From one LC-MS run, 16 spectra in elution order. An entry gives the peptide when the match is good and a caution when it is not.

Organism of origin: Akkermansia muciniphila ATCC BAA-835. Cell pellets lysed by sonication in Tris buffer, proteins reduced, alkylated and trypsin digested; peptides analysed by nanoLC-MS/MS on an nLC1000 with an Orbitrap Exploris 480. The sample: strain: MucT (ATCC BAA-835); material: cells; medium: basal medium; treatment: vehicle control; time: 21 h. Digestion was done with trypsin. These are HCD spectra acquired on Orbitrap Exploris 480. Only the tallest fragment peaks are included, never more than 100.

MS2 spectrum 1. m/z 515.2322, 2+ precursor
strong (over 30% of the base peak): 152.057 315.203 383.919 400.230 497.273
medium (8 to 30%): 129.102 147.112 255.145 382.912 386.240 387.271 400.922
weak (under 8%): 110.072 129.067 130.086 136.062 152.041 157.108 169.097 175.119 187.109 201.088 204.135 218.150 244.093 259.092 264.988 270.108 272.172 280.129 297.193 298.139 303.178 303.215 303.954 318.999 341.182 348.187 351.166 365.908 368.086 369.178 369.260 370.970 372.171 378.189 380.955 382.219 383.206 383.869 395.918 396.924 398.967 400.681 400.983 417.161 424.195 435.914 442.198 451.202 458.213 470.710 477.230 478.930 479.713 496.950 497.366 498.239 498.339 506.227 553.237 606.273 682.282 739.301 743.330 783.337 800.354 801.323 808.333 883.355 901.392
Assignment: AGTGHEEGSGK
Match confidence: very likely
Labelled peaks:
110.072 immonium H
129.067 b2
129.102 y1-H2O
130.086 y1-NH3
147.112 y1
187.109 y2-NH3
204.135 y2
348.187 y4
372.171 y7 2+
400.681 y8 2+
424.195 b5
442.198 y9-H2O 2+
451.202 y9 2+
470.710 y10-H2O 2+
477.230 y5
479.713 y10 2+
506.227 prec-H2O 2+
553.237 b6
606.273 y6
682.282 b7
739.301 b8
743.330 y7
783.337 y8-NH3
800.354 y8
808.333 b9-H2O
883.355 b10
901.392 y9

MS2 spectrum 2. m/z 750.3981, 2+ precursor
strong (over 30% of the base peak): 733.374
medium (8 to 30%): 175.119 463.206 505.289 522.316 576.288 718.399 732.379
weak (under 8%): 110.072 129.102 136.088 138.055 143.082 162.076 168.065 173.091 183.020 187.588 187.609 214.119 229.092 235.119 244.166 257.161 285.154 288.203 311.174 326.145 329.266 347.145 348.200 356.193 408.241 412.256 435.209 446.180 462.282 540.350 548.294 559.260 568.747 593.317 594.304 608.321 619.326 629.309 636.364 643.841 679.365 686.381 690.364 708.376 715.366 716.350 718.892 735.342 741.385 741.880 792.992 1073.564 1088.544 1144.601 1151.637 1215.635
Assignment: AAAAAAEM[Oxidation]EKKPAPK
Match confidence: very likely
Labelled peaks:
129.102 y1-H2O
143.082 b2
214.119 b3
244.166 y2
257.161 a4
285.154 b4
356.193 b5
412.256 y4
540.350 y5
608.321 y11 2+
643.841 y12 2+
679.365 y13 2+
718.399 prec-CH4SO 2+
741.385 prec-H2O 2+
741.880 prec-NH3 2+
1073.564 y9
1088.544 b11
1144.601 y10
1151.637 y11-CH4SO
1215.635 y11

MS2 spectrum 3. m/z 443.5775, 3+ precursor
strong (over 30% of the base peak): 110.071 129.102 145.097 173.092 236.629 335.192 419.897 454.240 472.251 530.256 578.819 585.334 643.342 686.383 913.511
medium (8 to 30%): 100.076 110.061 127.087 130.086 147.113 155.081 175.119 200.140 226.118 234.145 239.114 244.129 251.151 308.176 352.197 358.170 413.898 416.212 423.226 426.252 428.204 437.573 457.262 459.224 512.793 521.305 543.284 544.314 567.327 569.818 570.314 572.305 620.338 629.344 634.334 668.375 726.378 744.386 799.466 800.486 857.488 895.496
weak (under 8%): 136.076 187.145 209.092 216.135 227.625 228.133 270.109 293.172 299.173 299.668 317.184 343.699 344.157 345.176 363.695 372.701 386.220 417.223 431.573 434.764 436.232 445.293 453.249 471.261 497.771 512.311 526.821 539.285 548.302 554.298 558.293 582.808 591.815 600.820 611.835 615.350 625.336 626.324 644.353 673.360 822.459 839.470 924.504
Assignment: ATDKNITIHTSK
Match confidence: near certain
Labelled peaks:
110.071 immonium H
129.102 y1-H2O
130.086 y1-NH3
145.097 a2
147.113 y1
155.081 b2-H2O
173.092 b2
200.140 int NI-CO
216.135 y2-H2O
227.625 y4-H2O 2+
228.133 int NI
234.145 y2
236.629 y4 2+
239.114 int HT
244.129 int DK
251.151 int IH
270.109 b3-H2O
293.172 y5 2+
317.184 y3-H2O
335.192 y3
343.699 y6 2+
345.176 int TDK
352.197 int TIH
358.170 int DKN
363.695 b7-H2O 2+
372.701 b7 2+
416.212 b4
419.897 y11 3+
437.573 prec-H2O 3+
453.249 int TIHT
454.240 y4-H2O
457.262 y8 2+
472.251 y4
497.771 b9 2+
512.793 y9-NH3 2+
521.305 y9 2+
530.256 b5
539.285 b10-H2O 2+
567.327 y5-H2O
569.818 y10-H2O 2+
570.314 y10-NH3 2+
578.819 y10 2+
582.808 b11-H2O 2+
585.334 y5
591.815 b11 2+
615.350 a6
620.338 y11-H2O 2+
625.336 b6-H2O
629.344 y11 2+
643.342 b6
668.375 y6-H2O
686.383 y6
726.378 b7-H2O
744.386 b7
799.466 y7
839.470 b8-H2O
895.496 y8-H2O
913.511 y8

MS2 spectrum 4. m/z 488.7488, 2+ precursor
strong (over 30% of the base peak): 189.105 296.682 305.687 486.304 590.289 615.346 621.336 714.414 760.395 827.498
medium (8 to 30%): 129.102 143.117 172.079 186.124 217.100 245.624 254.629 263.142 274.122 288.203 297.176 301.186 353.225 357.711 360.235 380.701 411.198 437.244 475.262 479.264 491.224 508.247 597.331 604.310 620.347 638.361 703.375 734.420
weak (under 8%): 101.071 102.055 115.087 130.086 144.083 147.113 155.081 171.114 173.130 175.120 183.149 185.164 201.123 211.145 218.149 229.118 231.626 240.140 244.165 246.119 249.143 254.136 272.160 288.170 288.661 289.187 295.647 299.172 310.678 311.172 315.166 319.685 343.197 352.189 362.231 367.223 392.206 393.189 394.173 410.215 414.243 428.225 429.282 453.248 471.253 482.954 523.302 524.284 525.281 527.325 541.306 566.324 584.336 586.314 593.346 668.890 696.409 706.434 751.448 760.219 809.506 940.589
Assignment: CIGIDDKGR
Match confidence: near certain
Labelled peaks:
175.120 y1
189.105 a2
217.100 b2
274.122 b3
295.647 y5 2+
352.189 y6 2+
360.235 y3
380.701 y7 2+
437.244 y8 2+
475.262 y4
590.289 y5
703.375 y6
760.395 y7
Apparently also in the isolation window: QGKNPLIVEGKGPK, charge 3, m/z 488.96; its peaks: y1 147.113, y2 244.165, y3 301.186, b4 428.225, y4 429.282, y5 486.304, b5 525.281, y6 615.346, b6 638.361, y7 714.414, b7 751.448, y8 827.498

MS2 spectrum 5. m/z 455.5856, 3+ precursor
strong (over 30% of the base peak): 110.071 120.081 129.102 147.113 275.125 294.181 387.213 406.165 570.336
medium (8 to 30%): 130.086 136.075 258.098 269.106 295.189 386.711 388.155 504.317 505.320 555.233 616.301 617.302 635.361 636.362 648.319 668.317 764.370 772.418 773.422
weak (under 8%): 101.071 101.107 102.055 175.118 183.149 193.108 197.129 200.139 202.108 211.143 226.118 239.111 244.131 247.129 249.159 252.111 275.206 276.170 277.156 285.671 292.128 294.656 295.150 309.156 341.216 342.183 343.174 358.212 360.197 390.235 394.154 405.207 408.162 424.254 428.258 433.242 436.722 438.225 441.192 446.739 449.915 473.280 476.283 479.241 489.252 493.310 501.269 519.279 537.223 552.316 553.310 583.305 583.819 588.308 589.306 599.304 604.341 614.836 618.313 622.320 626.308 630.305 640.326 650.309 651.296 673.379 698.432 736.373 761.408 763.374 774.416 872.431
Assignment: AKLYQIEEDKK
Match confidence: very likely
Labelled peaks:
101.071 immonium Q
101.107 immonium K
102.055 immonium E
129.102 y1-H2O
130.086 y1-NH3
136.075 immonium Y
147.113 y1
200.139 b2
275.206 y2
390.235 y3
436.722 y7-NH3 2+
449.915 prec-NH3 3+
476.283 b4
501.269 y4-H2O
519.279 y4
583.305 y9 2+
604.341 b5
630.305 y5-H2O
648.319 y5
761.408 y6
872.431 y7-NH3
Apparently also in the isolation window: HHMPIFK, charge 2, m/z 455.24; its peaks: b2 275.125, y2 294.181, b3 406.165, y4 504.317, b5 616.301, y5 635.361, b6 763.374, y6 772.418

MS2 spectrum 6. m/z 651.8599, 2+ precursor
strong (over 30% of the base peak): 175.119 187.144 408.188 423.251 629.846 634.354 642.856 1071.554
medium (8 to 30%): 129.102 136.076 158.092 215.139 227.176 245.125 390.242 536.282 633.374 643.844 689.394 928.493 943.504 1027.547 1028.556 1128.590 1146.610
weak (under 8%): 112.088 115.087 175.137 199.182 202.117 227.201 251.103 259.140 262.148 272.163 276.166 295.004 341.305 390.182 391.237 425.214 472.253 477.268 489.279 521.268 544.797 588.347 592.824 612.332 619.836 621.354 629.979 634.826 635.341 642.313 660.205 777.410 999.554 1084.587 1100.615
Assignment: TLGADRTVNVTR
Match confidence: near certain
Labelled peaks:
112.088 immonium R-NH3
158.092 y1-NH3
175.119 y1
187.144 a2
215.139 b2
259.140 y2-NH3
272.163 b3
276.166 y2
423.251 y7 2+
472.253 y4-NH3
489.279 y4
536.282 y10-NH3 2+
544.797 y10 2+
588.347 y5
592.824 y11-NH3 2+
642.856 prec-H2O 2+
689.394 y6
928.493 b9
943.504 y8-NH3
999.554 a10
1027.547 b10
1028.556 b10 13C
1071.554 y10-NH3
1128.590 b11

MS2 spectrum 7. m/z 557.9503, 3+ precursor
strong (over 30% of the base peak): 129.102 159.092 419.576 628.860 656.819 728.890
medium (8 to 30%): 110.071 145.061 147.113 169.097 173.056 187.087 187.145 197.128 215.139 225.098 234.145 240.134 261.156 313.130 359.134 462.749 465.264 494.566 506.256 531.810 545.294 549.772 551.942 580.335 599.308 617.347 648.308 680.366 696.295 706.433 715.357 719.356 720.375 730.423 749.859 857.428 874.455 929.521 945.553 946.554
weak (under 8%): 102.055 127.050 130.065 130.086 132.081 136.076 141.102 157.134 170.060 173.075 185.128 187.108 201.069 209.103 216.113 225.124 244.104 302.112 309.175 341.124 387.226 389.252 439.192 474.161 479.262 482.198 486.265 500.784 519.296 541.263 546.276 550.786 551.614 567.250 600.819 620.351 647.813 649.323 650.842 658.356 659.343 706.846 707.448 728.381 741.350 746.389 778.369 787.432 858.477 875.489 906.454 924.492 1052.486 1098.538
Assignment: ELDNYLHKNPETAK
Match confidence: very likely
Labelled peaks:
102.055 a1
110.071 immonium H
129.102 y1-H2O
130.086 y1-NH3
136.076 immonium Y
147.113 y1
215.139 a2
216.113 y4-NH3 2+
225.124 b2-H2O
462.749 y8 2+
519.296 y9 2+
545.294 y5
551.942 prec-H2O 3+
600.819 y10 2+
659.343 y6
706.846 y12-NH3 2+
715.357 y12 2+
787.432 y7
924.492 y8
Apparently also in the isolation window: DGWDVSHQEPMKNK, charge 3, m/z 557.59; its peaks: b2 173.056, y2 261.156, b3 359.134, y3 389.252, b4 474.161, y5 617.347, y6 746.389, y9 1098.538

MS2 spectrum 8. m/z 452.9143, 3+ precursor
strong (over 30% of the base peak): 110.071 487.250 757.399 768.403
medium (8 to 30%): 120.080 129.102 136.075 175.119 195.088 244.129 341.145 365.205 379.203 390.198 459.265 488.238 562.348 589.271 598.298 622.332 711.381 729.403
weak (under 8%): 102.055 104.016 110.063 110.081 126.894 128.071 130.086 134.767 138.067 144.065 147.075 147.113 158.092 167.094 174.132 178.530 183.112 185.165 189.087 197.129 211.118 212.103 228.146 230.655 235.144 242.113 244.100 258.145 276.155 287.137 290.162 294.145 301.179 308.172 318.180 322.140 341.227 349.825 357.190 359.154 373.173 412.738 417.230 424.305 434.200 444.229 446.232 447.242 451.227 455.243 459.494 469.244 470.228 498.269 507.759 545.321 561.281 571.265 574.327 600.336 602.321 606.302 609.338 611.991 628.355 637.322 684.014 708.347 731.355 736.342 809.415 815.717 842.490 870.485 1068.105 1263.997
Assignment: TKQEEKFYKR
Match confidence: likely
Labelled peaks:
102.055 immonium E
120.080 immonium F
136.075 immonium Y
158.092 y1-NH3
175.119 y1
244.129 b4 2+
446.232 b7 2+
447.242 prec-NH3 3+
469.244 b4-H2O
470.228 b4-NH3
487.250 b4
870.485 y6

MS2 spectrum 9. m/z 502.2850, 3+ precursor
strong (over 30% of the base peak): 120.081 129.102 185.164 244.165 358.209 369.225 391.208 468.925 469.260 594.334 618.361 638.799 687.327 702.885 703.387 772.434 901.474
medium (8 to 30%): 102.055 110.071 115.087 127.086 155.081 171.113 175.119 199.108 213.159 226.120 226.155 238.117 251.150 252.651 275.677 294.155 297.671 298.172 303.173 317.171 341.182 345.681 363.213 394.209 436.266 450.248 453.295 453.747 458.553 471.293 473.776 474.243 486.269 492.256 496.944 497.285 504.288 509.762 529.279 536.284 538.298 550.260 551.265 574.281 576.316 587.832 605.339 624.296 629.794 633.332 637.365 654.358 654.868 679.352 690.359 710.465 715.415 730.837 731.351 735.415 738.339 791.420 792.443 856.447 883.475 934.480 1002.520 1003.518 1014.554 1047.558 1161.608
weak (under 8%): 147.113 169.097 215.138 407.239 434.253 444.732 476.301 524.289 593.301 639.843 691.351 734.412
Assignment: KVFKFNFPQPPR
Match confidence: very likely
Labelled peaks:
120.081 immonium F
175.119 y1
297.671 y5 2+
358.209 b3-NH3
369.225 y3
497.285 y4
594.334 y5
1002.520 y8
1003.518 y8 13C

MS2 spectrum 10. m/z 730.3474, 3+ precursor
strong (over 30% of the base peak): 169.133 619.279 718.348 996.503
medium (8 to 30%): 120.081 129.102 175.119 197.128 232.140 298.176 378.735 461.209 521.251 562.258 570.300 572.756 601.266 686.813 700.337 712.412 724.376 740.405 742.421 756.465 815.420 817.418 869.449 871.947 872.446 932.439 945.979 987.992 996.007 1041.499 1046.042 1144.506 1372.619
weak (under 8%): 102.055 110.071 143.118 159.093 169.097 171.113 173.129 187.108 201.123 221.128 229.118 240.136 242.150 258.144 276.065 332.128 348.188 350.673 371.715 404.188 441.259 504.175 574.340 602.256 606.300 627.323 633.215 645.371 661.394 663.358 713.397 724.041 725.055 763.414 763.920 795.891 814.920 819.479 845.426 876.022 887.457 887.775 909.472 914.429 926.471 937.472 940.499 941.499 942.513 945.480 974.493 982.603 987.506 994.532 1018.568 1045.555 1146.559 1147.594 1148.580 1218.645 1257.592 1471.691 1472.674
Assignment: ANRVEGLEGDCIDVVGTGGDGR
Match confidence: near certain
Labelled peaks:
102.055 immonium E
143.118 int GL-CO
171.113 int GL
175.119 y1
201.123 int VE-CO
221.128 b4 2+
229.118 int VE
232.140 y2
240.136 int VGT-H2O
258.144 int VGT
276.065 int GDC
332.128 int DCI
350.673 y8-H2O 2+
404.188 y4
441.259 b4
461.209 y5
521.251 b10 2+
562.258 y6
570.300 b5
572.756 b11 2+
601.266 y7-H2O
602.256 y7-NH3
619.279 y7
627.323 b6
686.813 b13 2+
700.337 y8-H2O
712.412 a7
718.348 y8
740.405 b7
817.418 y9
869.449 b8
914.429 y10-H2O
926.471 b9
932.439 y10
1041.499 b10
1144.506 b11
1257.592 b12
1372.619 b13
1471.691 b14

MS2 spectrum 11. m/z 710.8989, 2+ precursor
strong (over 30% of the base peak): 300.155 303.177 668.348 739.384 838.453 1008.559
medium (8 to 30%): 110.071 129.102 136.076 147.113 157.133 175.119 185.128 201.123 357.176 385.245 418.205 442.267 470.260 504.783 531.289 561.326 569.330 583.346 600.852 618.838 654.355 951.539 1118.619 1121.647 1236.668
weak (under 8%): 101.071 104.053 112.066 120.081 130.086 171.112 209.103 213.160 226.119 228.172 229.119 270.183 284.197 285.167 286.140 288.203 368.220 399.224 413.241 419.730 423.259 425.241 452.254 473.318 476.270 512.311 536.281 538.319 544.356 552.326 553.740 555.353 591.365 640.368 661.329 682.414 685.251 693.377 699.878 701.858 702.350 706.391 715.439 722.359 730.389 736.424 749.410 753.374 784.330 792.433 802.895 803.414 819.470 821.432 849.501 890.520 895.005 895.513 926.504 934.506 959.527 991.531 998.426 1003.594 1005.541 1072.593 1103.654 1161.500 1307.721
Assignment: LADIGLVAHLDQR
Match confidence: near certain
Labelled peaks:
101.071 immonium Q
110.071 immonium H
157.133 a2
171.112 int IG
175.119 y1
185.128 b2
201.123 int DI-CO
209.103 int AH
213.160 int LV
229.119 int DI
270.183 int GLV
284.197 int IGL
285.167 y2-H2O
286.140 int DIG
300.155 b3
303.177 y2
357.176 int LDQ
385.245 a4
399.224 int DIGL
413.241 b4
418.205 y3
419.730 y7 2+
442.267 a5
452.254 b5-H2O
470.260 b5
476.270 y8 2+
504.783 y9 2+
531.289 y4
555.353 a6
561.326 y10 2+
583.346 b6
618.838 y11 2+
654.355 y12 2+
668.348 y5
682.414 b7
722.359 y6-NH3
739.384 y6
821.432 y7-NH3
838.453 y7
934.506 y8-NH3
951.539 y8
991.531 y9-NH3
1003.594 b10
1008.559 y9
1118.619 b11
1121.647 y10
1236.668 y11
Apparently also in the isolation window: ESDCHLVVDYLK, charge 2, m/z 710.84; its peaks: y1 147.113, y3 423.259, y6 736.424, b7 784.330, b9 998.426

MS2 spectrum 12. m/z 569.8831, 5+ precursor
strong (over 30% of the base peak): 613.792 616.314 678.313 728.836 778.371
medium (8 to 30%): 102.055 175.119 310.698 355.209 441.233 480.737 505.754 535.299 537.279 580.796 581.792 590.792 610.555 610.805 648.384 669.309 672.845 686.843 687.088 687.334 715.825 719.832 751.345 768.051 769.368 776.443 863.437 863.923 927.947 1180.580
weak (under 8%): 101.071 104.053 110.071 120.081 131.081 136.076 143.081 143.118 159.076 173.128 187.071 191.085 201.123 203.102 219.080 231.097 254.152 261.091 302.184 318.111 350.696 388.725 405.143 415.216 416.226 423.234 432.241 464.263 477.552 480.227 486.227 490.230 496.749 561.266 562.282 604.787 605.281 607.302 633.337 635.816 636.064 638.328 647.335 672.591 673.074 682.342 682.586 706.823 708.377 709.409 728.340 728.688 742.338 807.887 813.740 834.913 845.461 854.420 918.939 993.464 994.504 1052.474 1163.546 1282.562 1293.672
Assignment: TGFTHGAFRPENDALASLMEQRPGSR
Match confidence: near certain
Labelled peaks:
101.071 immonium Q
102.055 immonium E
104.053 immonium M
110.071 immonium H
120.081 immonium F
131.081 a2
159.076 b2
175.119 y1
350.696 y6 2+
415.216 y7 2+
416.226 y4
477.552 b13 3+
480.737 y8 2+
537.279 y9 2+
580.796 y10 2+
616.314 y11 2+
706.823 b13-H2O 2+
708.377 y13 2+
715.825 b13 2+
742.338 b14-H2O 2+
751.345 b14 2+
768.051 y21 3+
807.887 b15 2+
813.740 y22 3+
Apparently also in the isolation window: LVHNALQSMEGIVTESEEGDSRYKR, charge 5, m/z 570.49; its peaks: b4 464.263, b5 535.299, b6 648.384, y5 709.409, b7 776.443, b11 1180.580

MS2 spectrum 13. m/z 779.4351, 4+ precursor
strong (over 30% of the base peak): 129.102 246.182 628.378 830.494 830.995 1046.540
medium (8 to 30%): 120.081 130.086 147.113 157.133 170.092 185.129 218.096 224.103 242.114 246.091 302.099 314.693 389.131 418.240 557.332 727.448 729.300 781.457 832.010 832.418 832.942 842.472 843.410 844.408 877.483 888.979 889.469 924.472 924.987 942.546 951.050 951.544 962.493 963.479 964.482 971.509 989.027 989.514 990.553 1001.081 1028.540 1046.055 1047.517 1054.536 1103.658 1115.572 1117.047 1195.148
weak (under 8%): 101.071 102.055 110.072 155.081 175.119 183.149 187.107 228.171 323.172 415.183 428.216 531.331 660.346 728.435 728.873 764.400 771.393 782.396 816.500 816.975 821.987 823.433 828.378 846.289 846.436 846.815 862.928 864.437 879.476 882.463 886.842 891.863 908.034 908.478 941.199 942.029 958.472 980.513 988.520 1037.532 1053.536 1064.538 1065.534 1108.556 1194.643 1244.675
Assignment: IEDRHLILLKDTLVPGSVSGEDVPLTAAR
Match confidence: near certain
Labelled peaks:
102.055 immonium E
110.072 immonium H
175.119 y1
224.103 int PGS-H2O
242.114 int PGS
302.099 int GED
314.693 y6 2+
389.131 int SGED
418.240 y4
428.216 int PGSVS
531.331 y5
628.378 y6
727.448 y7
764.400 b6
821.987 b14-NH3 2+
830.494 b14 2+
830.995 b14 2+ 13C
842.472 y8
877.483 b7
951.050 b17 2+
951.544 b17 2+ 13C
971.509 y9
1028.540 y10
1103.658 b9
1115.572 y11
1194.643 b22 2+
1195.148 b22 2+ 13C

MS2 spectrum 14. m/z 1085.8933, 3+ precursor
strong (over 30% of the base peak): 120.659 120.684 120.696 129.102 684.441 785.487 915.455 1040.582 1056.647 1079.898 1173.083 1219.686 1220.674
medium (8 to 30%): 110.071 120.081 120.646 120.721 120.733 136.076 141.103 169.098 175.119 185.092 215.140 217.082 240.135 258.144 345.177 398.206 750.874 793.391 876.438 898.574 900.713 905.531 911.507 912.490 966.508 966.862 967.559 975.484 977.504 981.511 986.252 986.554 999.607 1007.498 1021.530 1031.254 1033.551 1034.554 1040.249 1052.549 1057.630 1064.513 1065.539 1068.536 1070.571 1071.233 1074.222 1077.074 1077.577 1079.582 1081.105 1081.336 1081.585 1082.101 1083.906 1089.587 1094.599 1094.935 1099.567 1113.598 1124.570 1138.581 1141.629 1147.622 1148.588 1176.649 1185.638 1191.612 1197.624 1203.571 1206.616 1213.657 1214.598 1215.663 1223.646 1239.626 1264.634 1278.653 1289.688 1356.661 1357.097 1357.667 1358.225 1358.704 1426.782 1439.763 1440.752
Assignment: SAAESSRELRNAVETLDVITSDVTGIHATGR
Match confidence: toss-up
Labelled peaks:
110.071 immonium H
175.119 y1
398.206 y8-NH3 2+
750.874 b14 2+
911.507 y9
915.455 b17 2+
1021.530 b19 2+
1079.898 prec-H2O 3+
1173.083 b22 2+
1264.634 b24-NH3 2+
1440.752 y27-NH3 2+

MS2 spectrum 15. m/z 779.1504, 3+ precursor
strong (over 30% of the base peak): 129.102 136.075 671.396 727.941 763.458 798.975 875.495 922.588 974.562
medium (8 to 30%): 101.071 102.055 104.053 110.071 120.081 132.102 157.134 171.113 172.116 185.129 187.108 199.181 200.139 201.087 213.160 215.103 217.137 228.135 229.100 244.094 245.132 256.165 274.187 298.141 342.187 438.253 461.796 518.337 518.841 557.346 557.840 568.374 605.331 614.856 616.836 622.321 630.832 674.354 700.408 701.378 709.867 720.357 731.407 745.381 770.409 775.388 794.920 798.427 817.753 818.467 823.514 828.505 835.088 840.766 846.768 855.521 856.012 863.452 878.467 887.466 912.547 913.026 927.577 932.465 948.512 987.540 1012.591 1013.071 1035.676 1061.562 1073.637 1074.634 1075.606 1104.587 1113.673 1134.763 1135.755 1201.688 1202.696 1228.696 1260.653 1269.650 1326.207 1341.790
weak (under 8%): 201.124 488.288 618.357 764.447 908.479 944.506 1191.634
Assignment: AAILNRLAVIVQVVGSLEKVSR
Match confidence: very likely
Labelled peaks:
101.071 immonium Q
102.055 immonium E
256.165 b3
438.253 y8 2+
461.796 b9 2+
518.337 b10 2+
618.357 y5
818.467 y7
823.514 b8
875.495 y8
922.588 b9
974.562 y9
1035.676 b10
1073.637 y10
1201.688 y11
1202.696 y11 13C

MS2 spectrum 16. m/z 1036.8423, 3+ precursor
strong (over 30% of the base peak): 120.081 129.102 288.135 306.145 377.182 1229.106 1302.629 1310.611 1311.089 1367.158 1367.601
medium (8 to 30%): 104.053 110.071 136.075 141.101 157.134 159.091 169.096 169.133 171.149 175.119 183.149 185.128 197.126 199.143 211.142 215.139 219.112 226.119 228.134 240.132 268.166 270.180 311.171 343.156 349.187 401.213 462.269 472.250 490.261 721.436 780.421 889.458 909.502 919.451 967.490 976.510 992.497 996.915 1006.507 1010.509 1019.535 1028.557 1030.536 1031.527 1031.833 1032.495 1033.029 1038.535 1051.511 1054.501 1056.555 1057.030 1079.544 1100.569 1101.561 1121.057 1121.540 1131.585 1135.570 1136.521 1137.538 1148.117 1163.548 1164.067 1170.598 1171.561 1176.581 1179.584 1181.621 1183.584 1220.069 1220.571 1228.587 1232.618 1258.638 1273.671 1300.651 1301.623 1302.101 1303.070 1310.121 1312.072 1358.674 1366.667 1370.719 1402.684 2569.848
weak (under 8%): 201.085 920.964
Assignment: ASFALYNTEEEVQTFLKSMNRALDMLS
Match confidence: very likely
Labelled peaks:
104.053 immonium M
120.081 immonium F
136.075 immonium Y
288.135 b3-H2O
306.145 b3
349.187 a4
377.182 b4
462.269 a5
472.250 b5-H2O
490.261 b5
919.451 y8
1032.495 y9-H2O
1121.057 y19 2+
1137.538 y10
1171.561 y20 2+
1220.069 y21-NH3 2+
1220.571 y21-NH3 2+ 13C
1228.587 y21 2+
1301.623 y22-NH3 2+
1310.121 y22 2+
1366.667 y23 2+
1367.158 y23 2+ 13C